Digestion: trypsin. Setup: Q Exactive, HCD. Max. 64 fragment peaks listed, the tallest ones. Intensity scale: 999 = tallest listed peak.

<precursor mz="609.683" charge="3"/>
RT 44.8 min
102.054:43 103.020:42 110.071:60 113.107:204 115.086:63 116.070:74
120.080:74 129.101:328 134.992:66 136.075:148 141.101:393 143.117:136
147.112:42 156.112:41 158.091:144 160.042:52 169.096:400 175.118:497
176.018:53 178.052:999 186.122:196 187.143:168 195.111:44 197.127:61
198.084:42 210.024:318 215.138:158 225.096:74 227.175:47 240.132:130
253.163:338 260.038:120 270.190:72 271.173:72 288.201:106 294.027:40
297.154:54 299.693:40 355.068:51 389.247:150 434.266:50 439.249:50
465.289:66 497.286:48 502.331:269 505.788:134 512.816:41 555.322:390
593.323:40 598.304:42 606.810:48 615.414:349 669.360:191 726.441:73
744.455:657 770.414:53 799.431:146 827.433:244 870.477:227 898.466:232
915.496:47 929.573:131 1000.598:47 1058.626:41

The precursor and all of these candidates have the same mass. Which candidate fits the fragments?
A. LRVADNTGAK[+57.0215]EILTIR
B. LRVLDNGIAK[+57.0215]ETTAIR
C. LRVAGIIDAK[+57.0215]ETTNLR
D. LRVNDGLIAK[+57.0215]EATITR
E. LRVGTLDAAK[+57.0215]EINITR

A: LRVADNTGAK[+57.0215]EILTIR. In terms of matched b and y ions, the counts are 16 for A, 4 for B, 4 for C, 3 for D and 3 for E.

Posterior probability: 90%
Peak identities: y6+ at 744.46, y1+ at 175.12, b5+ at 555.32, y5+ at 615.41, b2-NH3+ at 253.16, y4+ at 502.33, b8+ at 827.43, b9+ at 898.47, a9+ at 870.48, y3-H2O++ at 186.12, b6+ at 669.36, internal LT-CO at 187.14, internal LT at 215.14, y3+ at 389.25, a8+ at 799.43, y1-NH3+ at 158.09, y7+ at 929.57, y2+ at 288.20, y6-H2O+ at 726.44, y2-NH3+ at 271.17, b2+ at 270.19, y7++ at 465.29, internal LT-H2O at 197.13, b7+ at 770.41, b11++ at 606.81, internal IL at 227.18, y8+ at 1000.60, imm. E at 102.05, b11-NH3++ at 598.30, y5-NH3++ at 299.69